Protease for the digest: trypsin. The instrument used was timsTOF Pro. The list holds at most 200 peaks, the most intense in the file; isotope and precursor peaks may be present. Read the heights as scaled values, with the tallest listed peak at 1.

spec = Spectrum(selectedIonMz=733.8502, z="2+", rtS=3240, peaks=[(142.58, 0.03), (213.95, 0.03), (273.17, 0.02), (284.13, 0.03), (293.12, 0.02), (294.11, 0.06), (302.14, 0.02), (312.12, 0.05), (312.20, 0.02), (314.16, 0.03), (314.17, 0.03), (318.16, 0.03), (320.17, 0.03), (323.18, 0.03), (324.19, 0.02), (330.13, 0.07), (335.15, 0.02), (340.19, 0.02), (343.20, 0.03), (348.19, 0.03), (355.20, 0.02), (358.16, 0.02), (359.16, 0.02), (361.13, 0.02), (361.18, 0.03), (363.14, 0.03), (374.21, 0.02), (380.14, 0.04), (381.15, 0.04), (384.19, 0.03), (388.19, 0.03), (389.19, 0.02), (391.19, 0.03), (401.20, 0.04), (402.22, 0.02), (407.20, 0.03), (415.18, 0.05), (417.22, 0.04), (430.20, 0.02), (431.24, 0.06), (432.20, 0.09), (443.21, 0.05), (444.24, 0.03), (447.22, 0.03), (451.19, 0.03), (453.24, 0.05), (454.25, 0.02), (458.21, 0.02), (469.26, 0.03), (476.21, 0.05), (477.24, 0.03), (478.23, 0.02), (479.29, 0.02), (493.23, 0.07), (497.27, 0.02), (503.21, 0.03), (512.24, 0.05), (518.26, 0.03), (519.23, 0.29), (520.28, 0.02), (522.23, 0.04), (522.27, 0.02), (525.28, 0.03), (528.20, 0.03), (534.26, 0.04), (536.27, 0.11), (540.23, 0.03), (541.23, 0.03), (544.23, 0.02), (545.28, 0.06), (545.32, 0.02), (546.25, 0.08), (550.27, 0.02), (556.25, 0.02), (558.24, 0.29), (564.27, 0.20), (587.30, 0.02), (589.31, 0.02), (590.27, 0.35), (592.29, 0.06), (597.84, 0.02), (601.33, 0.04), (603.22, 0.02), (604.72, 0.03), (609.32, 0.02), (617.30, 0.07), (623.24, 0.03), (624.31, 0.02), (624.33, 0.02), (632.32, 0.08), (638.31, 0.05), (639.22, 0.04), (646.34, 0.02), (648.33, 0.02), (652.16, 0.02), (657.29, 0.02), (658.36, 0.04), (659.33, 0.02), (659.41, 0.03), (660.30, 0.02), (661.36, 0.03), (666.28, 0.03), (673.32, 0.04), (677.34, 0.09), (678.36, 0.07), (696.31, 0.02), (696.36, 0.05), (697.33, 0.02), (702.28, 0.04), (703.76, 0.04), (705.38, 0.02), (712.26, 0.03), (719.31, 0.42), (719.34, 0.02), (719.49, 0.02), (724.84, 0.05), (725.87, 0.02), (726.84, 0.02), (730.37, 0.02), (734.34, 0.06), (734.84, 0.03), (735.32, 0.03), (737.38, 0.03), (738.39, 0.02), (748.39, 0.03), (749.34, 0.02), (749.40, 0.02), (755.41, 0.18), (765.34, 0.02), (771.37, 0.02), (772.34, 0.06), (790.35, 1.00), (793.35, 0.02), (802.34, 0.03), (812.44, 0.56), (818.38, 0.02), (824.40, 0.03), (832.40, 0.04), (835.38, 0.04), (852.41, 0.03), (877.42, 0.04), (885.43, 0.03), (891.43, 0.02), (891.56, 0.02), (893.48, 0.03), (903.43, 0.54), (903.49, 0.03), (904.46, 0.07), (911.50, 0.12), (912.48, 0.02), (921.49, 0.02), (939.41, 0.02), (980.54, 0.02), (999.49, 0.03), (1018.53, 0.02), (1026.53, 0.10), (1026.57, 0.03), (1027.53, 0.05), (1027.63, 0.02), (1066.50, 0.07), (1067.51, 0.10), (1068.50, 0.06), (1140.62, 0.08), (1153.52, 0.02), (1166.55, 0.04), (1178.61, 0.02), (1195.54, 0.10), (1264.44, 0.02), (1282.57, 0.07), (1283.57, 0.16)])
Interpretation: ALSEYLAEASPC(cam)R
Estimated confidence: 99%
Modifications: carbamidomethylation on C12
Chemical formula: C62H99N17O22S
Calculated monoisotopic mass: 1465.6871 Da
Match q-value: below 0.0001
Protein: Complement component C8 beta chain (LOC116045616, A0A8D0AA01)
Protein positions: 492-504
Precursor neutral mass: 1465.686 Da
Residues whose order the peaks leave open: A1-L2, C12-R13
Annotated peaks: 335.15 is y2 | 348.19 is internal-YLA | 380.14 is internal-SEY | 401.20 is b4 | 415.18 is y3-NH3 | 432.20 is y3 | 443.21 is y8-H2O++ | 477.24 is internal-EYLA | 478.23 is internal-EYLA 13C | 493.23 is internal-LSEY | 519.23 is y4 | 536.27 is a5 | 546.25 is b5-H2O | 564.27 is b5 | 590.27 is y5 | 659.33 is b6-H2O | 677.34 is b6 | 702.28 is y6-NH3 | 719.31 is y6 | 724.84 is prec-H2O++ | 730.37 is b7-H2O | 748.39 is b7 | 772.34 is y7-H2O | 790.35 is y7 | 877.42 is b8 | 885.43 is y8-H2O | 903.43 is y8 | 1066.50 is y9 | 1195.54 is y10 | 1282.57 is y11